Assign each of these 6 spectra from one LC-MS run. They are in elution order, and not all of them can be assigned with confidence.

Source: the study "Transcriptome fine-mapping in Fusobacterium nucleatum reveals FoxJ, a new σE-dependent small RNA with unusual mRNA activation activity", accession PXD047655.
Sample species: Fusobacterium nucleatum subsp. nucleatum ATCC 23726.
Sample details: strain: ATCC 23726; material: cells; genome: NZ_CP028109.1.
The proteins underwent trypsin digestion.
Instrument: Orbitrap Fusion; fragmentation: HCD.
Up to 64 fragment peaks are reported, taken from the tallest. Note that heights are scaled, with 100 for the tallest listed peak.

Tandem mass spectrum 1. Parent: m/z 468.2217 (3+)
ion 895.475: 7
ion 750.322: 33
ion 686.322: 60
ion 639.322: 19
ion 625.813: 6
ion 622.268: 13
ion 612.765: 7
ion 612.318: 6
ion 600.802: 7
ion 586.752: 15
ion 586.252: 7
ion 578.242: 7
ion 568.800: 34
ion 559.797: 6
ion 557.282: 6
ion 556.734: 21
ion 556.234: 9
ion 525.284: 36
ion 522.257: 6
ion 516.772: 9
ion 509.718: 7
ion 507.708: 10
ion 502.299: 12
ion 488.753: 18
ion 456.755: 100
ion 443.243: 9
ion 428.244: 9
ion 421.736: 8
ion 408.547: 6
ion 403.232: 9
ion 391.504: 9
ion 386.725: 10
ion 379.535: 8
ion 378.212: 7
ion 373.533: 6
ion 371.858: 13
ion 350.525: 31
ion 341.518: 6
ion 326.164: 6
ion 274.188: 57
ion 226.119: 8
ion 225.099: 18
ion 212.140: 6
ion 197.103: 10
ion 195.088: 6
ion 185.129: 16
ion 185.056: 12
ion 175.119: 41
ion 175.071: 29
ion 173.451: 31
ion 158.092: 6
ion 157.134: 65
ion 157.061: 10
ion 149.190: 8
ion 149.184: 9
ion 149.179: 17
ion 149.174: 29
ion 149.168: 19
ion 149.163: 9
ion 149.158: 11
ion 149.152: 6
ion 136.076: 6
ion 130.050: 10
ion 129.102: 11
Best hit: DSSHGM[Oxidation]NRVEVR (0.99)
Formula: C54H91N21O21S; Monoisotopic mass: 1401.6419 Da; Organism: Fusobacterium nucleatum
Marked peaks: 158.092 -> y1-NH3, 175.071 -> a2, 175.119 -> y1, 185.056 -> b2-H2O, 274.188 -> y2, 371.858 -> y9³⁺, 378.212 -> y6-NH3²⁺, 386.725 -> y6²⁺, 403.232 -> y3, 456.755 -> y8-CH4SO²⁺, 488.753 -> y8²⁺, 502.299 -> y4, 525.284 -> y9-CH4SO²⁺, 556.234 -> b10-H2O²⁺, 557.282 -> y9²⁺, 568.800 -> y10-CH4SO²⁺, 600.802 -> y10²⁺

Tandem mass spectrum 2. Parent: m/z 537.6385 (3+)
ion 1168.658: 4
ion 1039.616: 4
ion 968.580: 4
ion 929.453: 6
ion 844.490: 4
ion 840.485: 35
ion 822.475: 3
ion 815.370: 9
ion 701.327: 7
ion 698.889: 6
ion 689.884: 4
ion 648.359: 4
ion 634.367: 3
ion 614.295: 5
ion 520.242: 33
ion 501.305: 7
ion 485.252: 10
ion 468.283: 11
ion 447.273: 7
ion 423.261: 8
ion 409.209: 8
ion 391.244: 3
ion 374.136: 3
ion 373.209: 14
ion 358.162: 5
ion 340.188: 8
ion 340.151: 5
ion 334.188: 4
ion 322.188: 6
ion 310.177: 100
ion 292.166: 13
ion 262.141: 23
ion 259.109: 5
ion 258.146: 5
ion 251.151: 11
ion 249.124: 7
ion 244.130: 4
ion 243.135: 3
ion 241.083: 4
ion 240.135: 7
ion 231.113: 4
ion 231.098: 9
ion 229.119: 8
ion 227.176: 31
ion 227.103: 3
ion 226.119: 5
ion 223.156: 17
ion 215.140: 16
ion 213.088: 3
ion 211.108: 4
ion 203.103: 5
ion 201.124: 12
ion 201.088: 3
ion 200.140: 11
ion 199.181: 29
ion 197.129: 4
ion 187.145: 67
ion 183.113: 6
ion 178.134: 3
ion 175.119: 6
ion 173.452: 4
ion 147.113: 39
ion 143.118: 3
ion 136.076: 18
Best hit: TIEVEAKPLEKPEK (0.99)
Formula: C72H123N17O24; Monoisotopic mass: 1609.8927 Da; Organism: Fusobacterium nucleatum
Marked peaks: 147.113 -> y1, 187.145 -> a2, 197.129 -> b2-H2O, 215.140 -> b2, 258.146 -> y2-H2O, 340.151 -> internal EVE-H2O, 340.188 -> internal PLE, 358.162 -> internal EVE, 373.209 -> y3, 468.283 -> internal KPLE, 501.305 -> y4, 634.367 -> y11²⁺, 689.884 -> y12-H2O²⁺, 698.889 -> y12²⁺, 822.475 -> y7-H2O, 840.485 -> y7, 968.580 -> y8, 1039.616 -> y9, 1168.658 -> y10

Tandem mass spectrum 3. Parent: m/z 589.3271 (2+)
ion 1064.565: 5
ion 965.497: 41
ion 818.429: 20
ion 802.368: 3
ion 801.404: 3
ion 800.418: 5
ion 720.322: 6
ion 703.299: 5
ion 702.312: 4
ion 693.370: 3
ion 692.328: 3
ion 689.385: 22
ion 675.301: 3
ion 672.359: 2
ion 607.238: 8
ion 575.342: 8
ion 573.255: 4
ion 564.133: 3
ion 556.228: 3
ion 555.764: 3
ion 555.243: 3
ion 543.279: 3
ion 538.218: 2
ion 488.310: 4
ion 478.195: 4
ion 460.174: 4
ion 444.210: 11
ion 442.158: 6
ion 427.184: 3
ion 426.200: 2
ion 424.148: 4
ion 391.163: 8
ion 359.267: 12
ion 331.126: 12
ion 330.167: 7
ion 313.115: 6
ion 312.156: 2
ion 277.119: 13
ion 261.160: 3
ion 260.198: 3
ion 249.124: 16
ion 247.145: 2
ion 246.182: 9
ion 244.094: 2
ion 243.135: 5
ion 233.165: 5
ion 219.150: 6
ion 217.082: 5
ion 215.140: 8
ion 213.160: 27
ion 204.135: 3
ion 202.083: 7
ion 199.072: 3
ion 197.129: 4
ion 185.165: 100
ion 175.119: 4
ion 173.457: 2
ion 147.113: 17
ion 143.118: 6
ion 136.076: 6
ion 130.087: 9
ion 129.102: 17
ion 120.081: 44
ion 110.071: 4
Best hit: LVFENSELVK (0.50); LVFENSEIVK (0.50)
Leucine and isoleucine cannot be told apart here.
Marked peaks (first sequence): 120.081 -> Imm-F, 129.102 -> y1-H2O, 130.087 -> y1-NH3, 147.113 -> y1, 185.165 -> a2, 199.072 -> internal SE-H2O, 202.083 -> internal NS, 213.160 -> b2, 215.140 -> internal EL-CO, 217.082 -> internal SE, 219.150 -> internal VF-CO, 243.135 -> internal EL, 244.094 -> internal EN, 246.182 -> y2, 247.145 -> internal VF, 249.124 -> internal FE-CO, 277.119 -> internal FE, 312.156 -> internal SEL-H2O, 313.115 -> internal ENS-H2O, 330.167 -> internal SEL, 331.126 -> internal ENS, 359.267 -> y3, 391.163 -> internal FEN, 444.210 -> internal NSEL, 478.195 -> internal FENS, 488.310 -> y4, 575.342 -> y5, 672.359 -> y6-NH3, 689.385 -> y6, 800.418 -> y7-H2O, 801.404 -> y7-NH3, 802.368 -> b7-NH3, 818.429 -> y7, 965.497 -> y8, 1064.565 -> y9

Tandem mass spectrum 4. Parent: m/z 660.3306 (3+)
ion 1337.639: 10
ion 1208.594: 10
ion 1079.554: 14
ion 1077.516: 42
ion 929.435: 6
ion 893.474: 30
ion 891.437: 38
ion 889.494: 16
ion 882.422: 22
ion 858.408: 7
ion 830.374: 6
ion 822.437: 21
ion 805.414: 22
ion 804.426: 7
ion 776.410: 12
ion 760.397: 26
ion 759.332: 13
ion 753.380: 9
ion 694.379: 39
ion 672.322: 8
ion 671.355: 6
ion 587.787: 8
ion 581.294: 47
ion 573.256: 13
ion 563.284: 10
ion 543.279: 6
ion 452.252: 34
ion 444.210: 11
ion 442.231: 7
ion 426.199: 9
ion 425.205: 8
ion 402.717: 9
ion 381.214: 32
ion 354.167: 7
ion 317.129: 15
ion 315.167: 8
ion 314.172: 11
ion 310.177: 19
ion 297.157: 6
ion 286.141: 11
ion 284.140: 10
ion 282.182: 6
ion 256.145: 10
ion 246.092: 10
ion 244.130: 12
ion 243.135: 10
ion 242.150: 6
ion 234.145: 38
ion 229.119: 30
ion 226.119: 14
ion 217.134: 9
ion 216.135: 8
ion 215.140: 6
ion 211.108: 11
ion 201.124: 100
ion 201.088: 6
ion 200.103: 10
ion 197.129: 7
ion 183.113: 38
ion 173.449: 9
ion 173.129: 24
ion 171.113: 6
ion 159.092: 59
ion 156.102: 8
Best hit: EVVADKEEWAQIEAFSK (0.99)
Formula: C89H135N21O30; Monoisotopic mass: 1977.9684 Da; Organism: Fusobacterium nucleatum
Marked peaks: 159.092 -> Imm-W, 171.113 -> internal VA, 200.103 -> internal AQ, 201.088 -> internal EA, 201.124 -> a2, 211.108 -> b2-H2O, 215.140 -> internal IE-CO, 216.135 -> y2-H2O, 229.119 -> b2, 234.145 -> y2, 242.150 -> internal QI, 243.135 -> internal IE, 244.130 -> internal DK, 286.141 -> internal VAD, 310.177 -> b3-H2O, 314.172 -> internal IEA, 315.167 -> internal ADK, 381.214 -> y3, 402.717 -> y7-H2O²⁺, 442.231 -> internal AQIE, 444.210 -> internal ADKE, 452.252 -> y4, 563.284 -> y5-H2O, 581.294 -> y5, 694.379 -> y6, 753.380 -> b7-H2O, 804.426 -> y7-H2O, 805.414 -> y7-NH3, 822.437 -> y7, 882.422 -> b8-H2O, 893.474 -> y8, 1079.554 -> y9, 1208.594 -> y10, 1337.639 -> y11

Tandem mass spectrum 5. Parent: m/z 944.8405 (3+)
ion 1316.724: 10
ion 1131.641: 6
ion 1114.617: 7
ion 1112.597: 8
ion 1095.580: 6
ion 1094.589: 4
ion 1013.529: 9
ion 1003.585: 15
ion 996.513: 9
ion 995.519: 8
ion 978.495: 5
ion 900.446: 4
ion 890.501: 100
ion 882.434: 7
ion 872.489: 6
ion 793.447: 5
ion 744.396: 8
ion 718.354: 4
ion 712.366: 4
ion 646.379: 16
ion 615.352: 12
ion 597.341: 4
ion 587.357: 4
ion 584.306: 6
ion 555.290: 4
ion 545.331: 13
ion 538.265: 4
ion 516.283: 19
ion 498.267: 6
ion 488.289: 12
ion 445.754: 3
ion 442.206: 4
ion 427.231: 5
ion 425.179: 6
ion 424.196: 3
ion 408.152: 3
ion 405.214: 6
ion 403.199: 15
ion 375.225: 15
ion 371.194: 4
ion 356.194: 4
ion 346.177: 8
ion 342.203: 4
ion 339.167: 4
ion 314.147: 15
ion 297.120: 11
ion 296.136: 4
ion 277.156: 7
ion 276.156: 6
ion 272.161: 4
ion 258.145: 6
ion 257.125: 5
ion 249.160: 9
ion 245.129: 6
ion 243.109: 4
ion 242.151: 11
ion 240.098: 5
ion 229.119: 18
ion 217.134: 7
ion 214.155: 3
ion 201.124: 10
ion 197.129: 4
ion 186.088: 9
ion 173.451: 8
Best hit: VELNQQTSLVYLQGQQIPFTGIVEK (0.99)
Formula: C128H206N32O40; Monoisotopic mass: 2831.5069 Da; Organism: Fusobacterium nucleatum
Marked peaks: 186.088 -> internal QG, 201.124 -> a2, 214.155 -> internal LQ-CO, 217.134 -> internal PF-CO, 229.119 -> b2, 242.151 -> internal LQ, 243.109 -> internal NQ, 245.129 -> internal PF, 249.160 -> internal YL-CO, 257.125 -> internal QQ, 258.145 -> y2-H2O, 272.161 -> internal TGI, 276.156 -> y2, 277.156 -> internal YL, 314.147 -> internal QGQ, 342.203 -> b3, 346.177 -> internal PFT, 356.194 -> internal LNQ, 375.225 -> y3, 403.199 -> internal PFTG, 405.214 -> internal YLQ, 427.231 -> internal LQGQ, 442.206 -> internal QGQQ, 445.754 -> y8²⁺, 516.283 -> internal PFTGI, 545.331 -> y5, 584.306 -> b5, 615.352 -> internal PFTGIV, 646.379 -> y6, 712.366 -> b6, 793.447 -> y7, 872.489 -> y8-H2O, 882.434 -> b8-H2O, 890.501 -> y8, 900.446 -> b8, 995.519 -> b9-H2O, 1003.585 -> y9, 1013.529 -> b9, 1094.589 -> b10-H2O, 1095.580 -> b10-NH3, 1112.597 -> b10, 1114.617 -> y10-NH3, 1131.641 -> y10, 1316.724 -> y12

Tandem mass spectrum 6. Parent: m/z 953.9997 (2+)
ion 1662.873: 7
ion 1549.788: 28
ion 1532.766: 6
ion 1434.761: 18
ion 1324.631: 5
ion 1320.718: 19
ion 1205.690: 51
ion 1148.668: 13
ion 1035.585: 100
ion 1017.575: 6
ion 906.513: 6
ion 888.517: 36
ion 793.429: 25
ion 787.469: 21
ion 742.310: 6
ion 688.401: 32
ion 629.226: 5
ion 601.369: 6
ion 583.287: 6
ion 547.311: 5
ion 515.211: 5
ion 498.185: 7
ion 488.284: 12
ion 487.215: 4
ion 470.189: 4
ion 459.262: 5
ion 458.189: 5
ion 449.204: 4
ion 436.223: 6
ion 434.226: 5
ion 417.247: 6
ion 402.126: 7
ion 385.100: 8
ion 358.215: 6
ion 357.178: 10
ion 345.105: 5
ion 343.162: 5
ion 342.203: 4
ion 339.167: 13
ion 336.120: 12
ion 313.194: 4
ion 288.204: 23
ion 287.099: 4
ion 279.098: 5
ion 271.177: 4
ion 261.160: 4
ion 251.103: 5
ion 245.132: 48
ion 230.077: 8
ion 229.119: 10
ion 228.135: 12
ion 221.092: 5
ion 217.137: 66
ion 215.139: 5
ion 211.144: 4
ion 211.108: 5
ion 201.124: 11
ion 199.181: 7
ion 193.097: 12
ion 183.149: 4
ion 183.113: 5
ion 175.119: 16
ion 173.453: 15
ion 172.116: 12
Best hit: MLIDNDGIFTVSLAELR (0.99)
Formula: C84H139N21O27S; Monoisotopic mass: 1905.9870 Da; Organism: Fusobacterium nucleatum
Marked peaks: 175.119 -> y1, 183.113 -> internal TV-H2O, 201.124 -> internal TV, 217.137 -> a2, 230.077 -> internal DN, 245.132 -> b2, 261.160 -> internal IF, 271.177 -> y2-NH3, 287.099 -> internal NDG, 288.204 -> y2, 342.203 -> internal LID, 343.162 -> internal IDN, 345.105 -> internal DND, 358.215 -> b3, 402.126 -> internal DNDG, 417.247 -> y3, 458.189 -> internal IDND, 488.284 -> y4, 601.369 -> y5, 688.401 -> y6, 742.310 -> b7-NH3, 787.469 -> y7, 888.517 -> y8, 1017.575 -> y9-H2O, 1035.585 -> y9, 1148.668 -> y10, 1205.690 -> y11, 1320.718 -> y12, 1434.761 -> y13, 1532.766 -> y14-NH3, 1549.788 -> y14, 1662.873 -> y15
Probably co-isolated: EVQLIDDFSAELLGETK/2 at m/z 953.99, with 229.119 -> b2, 357.178 -> b3, 434.226 -> y4, 547.311 -> y5, 1324.631 -> y12